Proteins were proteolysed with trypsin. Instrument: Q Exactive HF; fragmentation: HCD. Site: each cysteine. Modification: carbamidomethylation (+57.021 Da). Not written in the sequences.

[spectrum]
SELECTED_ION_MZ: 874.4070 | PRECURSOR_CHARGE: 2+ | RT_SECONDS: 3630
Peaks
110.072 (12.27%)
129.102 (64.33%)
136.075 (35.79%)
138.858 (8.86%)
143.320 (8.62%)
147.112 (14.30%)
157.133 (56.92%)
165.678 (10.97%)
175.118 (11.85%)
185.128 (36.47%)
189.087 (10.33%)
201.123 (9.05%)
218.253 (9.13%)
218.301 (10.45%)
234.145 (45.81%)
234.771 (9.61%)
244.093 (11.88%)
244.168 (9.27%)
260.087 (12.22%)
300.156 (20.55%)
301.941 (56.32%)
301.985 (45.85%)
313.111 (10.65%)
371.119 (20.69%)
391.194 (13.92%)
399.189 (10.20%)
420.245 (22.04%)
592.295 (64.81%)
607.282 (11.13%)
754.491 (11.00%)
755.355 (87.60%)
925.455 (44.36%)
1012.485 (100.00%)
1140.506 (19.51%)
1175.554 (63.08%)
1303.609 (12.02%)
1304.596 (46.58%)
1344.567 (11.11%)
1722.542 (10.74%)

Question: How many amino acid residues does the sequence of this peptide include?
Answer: 17 residues in total.

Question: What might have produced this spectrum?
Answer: LADGSEYSGIYGDSVSK
Posterior probability: 0.99

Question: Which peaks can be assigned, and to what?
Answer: 147.112 y1, 234.145 y2, 420.245 y4, 592.295 y6, 755.355 y7, 925.455 y9, 1012.485 y10, 1175.554 y11, 1304.596 y12, 185.128 b2, 300.156 b3, 129.102 y1-H2O, 157.133 a2, 244.093 int(ADG), 260.087 int(DGS), 391.194 int(GIYG), 136.075 Y immonium

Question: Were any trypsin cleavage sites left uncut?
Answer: Zero.